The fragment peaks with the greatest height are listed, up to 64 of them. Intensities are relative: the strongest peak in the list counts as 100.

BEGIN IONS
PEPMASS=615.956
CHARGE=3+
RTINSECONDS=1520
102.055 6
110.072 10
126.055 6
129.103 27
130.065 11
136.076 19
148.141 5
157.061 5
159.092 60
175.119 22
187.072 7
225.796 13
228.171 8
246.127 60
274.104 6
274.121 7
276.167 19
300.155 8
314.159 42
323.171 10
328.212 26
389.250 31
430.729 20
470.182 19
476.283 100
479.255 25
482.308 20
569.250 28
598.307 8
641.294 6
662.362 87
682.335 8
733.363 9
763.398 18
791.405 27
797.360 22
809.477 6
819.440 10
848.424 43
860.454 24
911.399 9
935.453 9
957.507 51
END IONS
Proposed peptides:
* M(ox)ANHVLDNSGEWSLTR (0.99)
Chemical formula: C77H120N24O27S
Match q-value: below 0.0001
Protein match: Dephospho-CoA kinase domain-containing protein (Dcakd, Q8BHC4)
Neutral mass: 1844.846 Da
Explained peaks: 476.283 is y4, 662.362 is y5, 159.092 is W immonium, 848.424 is y7, 389.250 is y3, 569.250 is b5, 791.405 is y6, 175.119 is y1, 797.360 is b7, 276.167 is y2, 470.182 is b4, 110.072 is H immonium, 323.171 is y5-NH3²⁺, 733.363 is b7-CH4SO, 935.453 is y8, 911.399 is b8, 682.335 is b6, 274.121 is internal WS, 187.072 is internal GE, 274.104 is internal SGE, 102.055 is E immonium

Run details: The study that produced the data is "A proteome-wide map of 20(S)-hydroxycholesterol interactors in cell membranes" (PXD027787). This sample is of Mus musculus origin. Conditions of this sample: strain: NIH3T3; material: cell lysate; extract: biotinylated 20(S)-hydroxycholesterol probe pulldown. Enzyme: trypsin. For these spectra the fragmentation method was HCD.